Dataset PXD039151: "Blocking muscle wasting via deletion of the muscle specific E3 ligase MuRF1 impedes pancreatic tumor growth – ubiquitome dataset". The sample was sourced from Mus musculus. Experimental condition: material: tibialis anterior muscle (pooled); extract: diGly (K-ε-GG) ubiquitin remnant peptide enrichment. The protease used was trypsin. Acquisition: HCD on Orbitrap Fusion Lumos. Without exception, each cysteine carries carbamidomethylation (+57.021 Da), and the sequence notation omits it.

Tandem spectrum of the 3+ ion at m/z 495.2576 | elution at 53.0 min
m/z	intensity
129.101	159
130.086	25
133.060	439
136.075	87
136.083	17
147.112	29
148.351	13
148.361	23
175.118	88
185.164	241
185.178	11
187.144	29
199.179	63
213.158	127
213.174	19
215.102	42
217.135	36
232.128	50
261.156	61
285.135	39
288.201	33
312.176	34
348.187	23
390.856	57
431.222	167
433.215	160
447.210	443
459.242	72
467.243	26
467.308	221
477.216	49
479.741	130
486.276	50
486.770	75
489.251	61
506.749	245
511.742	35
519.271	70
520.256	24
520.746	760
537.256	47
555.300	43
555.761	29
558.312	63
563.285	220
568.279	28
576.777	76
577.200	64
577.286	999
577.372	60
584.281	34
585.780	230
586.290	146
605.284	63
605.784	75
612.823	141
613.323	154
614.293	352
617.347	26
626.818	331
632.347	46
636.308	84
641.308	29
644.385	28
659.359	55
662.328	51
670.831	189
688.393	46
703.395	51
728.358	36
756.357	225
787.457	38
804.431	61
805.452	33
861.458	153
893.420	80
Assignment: FREWHHFLVVN
Assignment confidence: 99%
Modified residues: none
Error: -0.7 ppm
Intensity explained: 47%
Protein's organism: Mus musculus
Order taken from the database: F1-E3, W4-H5
Peak annotations: [(133.060, "y1"), (185.164, "int LV-CO"), (213.158, "int LV"), (215.102, "y2-NH3"), (232.128, "y2"), (285.135, "int HF"), (433.215, "b3"), (447.210, "b6 2+"), (489.251, "p-H2O 3+"), (511.742, "b7-H2O 2+"), (520.746, "b7 2+"), (568.279, "b8-H2O 2+"), (577.286, "b8 2+"), (626.818, "b9 2+"), (728.358, "a5"), (756.357, "b5"), (893.420, "b6")]